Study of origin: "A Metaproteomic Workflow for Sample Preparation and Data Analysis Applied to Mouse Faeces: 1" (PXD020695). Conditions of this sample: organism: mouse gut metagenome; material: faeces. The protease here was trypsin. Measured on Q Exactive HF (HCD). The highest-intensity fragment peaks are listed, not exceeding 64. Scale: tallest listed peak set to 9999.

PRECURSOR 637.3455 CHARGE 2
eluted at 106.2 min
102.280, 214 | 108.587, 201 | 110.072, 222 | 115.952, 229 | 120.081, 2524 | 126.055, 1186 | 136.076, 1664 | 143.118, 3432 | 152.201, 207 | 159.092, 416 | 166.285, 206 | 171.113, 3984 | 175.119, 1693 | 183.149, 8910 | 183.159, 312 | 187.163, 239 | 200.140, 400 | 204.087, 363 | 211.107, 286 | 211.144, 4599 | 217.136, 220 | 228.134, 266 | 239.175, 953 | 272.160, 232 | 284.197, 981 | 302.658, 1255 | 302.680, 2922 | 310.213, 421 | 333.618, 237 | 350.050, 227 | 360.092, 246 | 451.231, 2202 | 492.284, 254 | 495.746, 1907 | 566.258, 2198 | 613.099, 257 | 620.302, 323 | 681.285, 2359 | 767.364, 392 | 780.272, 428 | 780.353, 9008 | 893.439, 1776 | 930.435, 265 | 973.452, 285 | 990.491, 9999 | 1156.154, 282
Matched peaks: y1 at 175.12, y3 at 451.23, y4 at 566.26, y5 at 681.29, y6 at 780.35, y7 at 893.44, y8 at 990.49, y8^2 at 495.75, b2 at 171.11, b3 at 284.20, a2 at 143.12, LP-CO internal at 183.15, LP internal at 211.14, PIV internal at 310.21, imm(F) at 120.08
Assignment: GLLPIVDDFER
ID confidence: 0.99
Calculated monoisotopic mass: 1272.6714 Da | Precursor mass error: +4.0 ppm | Bond coverage: 8 of 10